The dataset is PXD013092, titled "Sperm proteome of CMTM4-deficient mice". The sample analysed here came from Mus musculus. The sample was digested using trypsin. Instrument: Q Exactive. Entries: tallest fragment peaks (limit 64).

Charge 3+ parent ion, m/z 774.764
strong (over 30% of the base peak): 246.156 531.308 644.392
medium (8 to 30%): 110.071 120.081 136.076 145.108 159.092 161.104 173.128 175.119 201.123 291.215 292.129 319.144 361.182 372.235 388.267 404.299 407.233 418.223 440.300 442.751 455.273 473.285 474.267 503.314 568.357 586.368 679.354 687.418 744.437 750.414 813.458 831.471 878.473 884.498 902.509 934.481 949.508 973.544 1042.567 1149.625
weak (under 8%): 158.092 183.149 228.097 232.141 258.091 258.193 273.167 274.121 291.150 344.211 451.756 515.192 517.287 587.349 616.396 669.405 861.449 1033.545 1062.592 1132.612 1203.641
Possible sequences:
- [iTRAQ4plex]-QVTITGSAASISLAQYLIN[Deamidated]AR: 99%
PTMs: an iTRAQ 4-plex tag on the N-terminus and deamidation on N19
Monoisotopic mass: 2321.2713 Da
Share of listed intensity explained: 57%
Organism: Mus musculus
Measured neutral mass: 2321.270 Da
Order not shown by the fragments: S10-I11
Labelled peaks:
175.119,y1
246.156,y2
361.182,y3
474.267,y4
587.349,y5
750.414,y6
878.473,y7
949.508,y8
1062.592,y9
1149.625,y10
273.167,b1
372.235,b2
473.285,b3
586.368,b4
687.418,b5
744.437,b6
831.471,b7
902.509,b8
973.544,b9
158.092,y1-17
861.449,y7-17
1132.612,y10-17
455.273,b3-18
568.357,b4-18
669.405,b5-18
813.458,b7-18
884.498,b8-18
1042.567,b10-18
173.128,internal VT-28
201.123,internal VT
292.129,internal QY
136.076,Y immonium
145.108,cleaved tag